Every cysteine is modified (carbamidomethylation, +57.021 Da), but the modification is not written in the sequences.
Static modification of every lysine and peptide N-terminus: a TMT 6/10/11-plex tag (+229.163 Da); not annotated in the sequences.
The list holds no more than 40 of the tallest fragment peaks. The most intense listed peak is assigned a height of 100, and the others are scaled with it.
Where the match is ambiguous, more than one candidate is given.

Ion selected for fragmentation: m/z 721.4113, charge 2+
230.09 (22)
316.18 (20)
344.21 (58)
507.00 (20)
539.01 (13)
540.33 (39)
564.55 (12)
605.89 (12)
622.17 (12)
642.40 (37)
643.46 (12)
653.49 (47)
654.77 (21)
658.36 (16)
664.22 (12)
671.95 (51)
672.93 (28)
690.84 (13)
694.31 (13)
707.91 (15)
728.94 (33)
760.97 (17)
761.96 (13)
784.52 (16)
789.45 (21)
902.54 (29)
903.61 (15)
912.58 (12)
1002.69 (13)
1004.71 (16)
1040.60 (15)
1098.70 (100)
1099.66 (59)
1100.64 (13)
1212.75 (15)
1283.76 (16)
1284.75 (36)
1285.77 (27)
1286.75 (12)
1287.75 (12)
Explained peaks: 1098.70 (y9), 1099.66 (y9 M+1), 344.21 (b1), 653.49 (b4), 540.33 (b3), 902.54 (y7), 789.45 (y6), 316.18 (a1), 658.36 (y5), 784.52 (b5), 1040.60 (b7), 903.61 (y7 M+1), 912.58 (b6)
Candidate sequences:
* NPVLMQQVQR (confidence 99%)
Modifications: only the fixed ones
Explained intensity: 46%
Bond coverage: 6 of 9
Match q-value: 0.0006
Species: Pelagomonas calceolata
Precursor neutral mass: 1440.808 Da
Residues the ladder does not order: P2-V3, V8-R10

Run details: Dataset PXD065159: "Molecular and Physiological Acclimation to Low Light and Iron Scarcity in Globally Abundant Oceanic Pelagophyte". The sample analysed here came from Pelagomonas calceolata. Sample details: strain: CCMP1756; material: cells; medium: Aquil synthetic seawater; mixed conditions: iron replete, deplete and resupply at high and low light, day and night, plus pooled reference; fraction: 4. The digest was prepared with trypsin. Spectra were recorded on LTQ Orbitrap Velos using CID fragmentation. Expect fragment mass errors of up to 0.5 m/z.